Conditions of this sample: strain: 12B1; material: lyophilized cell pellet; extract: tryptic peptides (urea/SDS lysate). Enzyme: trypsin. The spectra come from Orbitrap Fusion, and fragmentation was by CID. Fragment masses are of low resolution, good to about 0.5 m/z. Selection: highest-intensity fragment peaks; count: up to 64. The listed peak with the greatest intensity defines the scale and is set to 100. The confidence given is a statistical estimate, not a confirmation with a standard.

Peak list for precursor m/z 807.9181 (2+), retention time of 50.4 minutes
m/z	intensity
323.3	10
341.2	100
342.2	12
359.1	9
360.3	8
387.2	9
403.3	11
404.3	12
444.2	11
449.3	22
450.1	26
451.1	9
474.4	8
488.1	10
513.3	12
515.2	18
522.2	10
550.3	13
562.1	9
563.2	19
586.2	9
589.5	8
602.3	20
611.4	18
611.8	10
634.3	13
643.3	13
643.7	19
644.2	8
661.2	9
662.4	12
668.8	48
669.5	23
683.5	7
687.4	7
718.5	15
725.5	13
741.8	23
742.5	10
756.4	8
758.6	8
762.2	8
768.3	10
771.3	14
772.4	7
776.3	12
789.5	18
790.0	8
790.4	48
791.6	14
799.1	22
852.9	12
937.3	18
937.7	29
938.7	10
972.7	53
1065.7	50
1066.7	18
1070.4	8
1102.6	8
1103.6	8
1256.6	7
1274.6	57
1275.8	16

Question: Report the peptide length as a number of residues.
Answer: A total of 15 residues.

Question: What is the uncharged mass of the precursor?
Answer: Using (m/z − 1.00728) × 2, the mass is 1613.822 Da.

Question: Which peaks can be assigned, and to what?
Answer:
323.3  y(3)-H2O
341.2  y(3)
513.3  y(5)
522.2  a(5)
550.3  b(5)
611.4  y(12)^2
661.2  b(6)-NH3
668.8  y(13)^2
789.5  b(7)-H2O
790.4  b(7)-NH3 or y(8)-H2O
799.1  prec-H2O^2
937.7  y(9)
938.7  y(9) iso1
1065.7  y(10)
1066.7  y(10) iso1
1102.6  b(10)
1256.6  b(12)-H2O
1274.6  b(12)
1275.8  b(12) iso1

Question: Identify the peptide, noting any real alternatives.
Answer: YDDGVKEPVVTAPPK
How sure: 99%